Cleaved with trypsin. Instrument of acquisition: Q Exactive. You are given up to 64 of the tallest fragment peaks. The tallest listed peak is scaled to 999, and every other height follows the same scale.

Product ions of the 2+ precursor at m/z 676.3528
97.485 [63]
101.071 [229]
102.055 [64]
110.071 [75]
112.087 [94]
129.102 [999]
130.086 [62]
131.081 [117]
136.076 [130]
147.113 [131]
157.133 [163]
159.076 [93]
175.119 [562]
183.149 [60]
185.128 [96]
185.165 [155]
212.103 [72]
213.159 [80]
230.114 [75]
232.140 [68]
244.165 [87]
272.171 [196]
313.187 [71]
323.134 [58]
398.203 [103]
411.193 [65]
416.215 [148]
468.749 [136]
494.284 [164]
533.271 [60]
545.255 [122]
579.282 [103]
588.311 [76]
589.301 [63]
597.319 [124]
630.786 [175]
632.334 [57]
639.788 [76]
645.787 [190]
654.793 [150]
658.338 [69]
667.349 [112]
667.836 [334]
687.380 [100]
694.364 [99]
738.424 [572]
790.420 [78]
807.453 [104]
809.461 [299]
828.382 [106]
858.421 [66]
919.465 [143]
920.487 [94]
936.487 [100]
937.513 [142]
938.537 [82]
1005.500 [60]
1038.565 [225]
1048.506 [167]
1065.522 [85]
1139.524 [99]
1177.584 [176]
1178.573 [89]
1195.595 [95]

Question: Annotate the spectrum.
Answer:
102.055,imm. E
112.087,imm. R-NH3
131.081,a2
136.076,imm. Y
159.076,b2
175.119,y1
398.203,b4-H2O
416.215,b4
468.749,y7++
494.284,y3
533.271,y8++
545.255,b5
588.311,y9-H2O++
589.301,b10++
597.319,y9++
658.338,b6
667.349,precursor-H2O++
667.836,precursor-NH3++
694.364,y5
790.420,y6-NH3
807.453,y6
858.421,b8
919.465,y7-NH3
936.487,y7
1048.506,y8-NH3
1065.522,y8
1177.584,b10

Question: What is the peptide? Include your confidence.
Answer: SAKEEIAEYRR
Match probability: 0.99

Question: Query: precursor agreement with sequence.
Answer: Referenced to the computed m/z of 676.3519, the error is +1.4 ppm.

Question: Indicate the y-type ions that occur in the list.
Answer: y1, y3, y5, y6, y7, y8 and y9.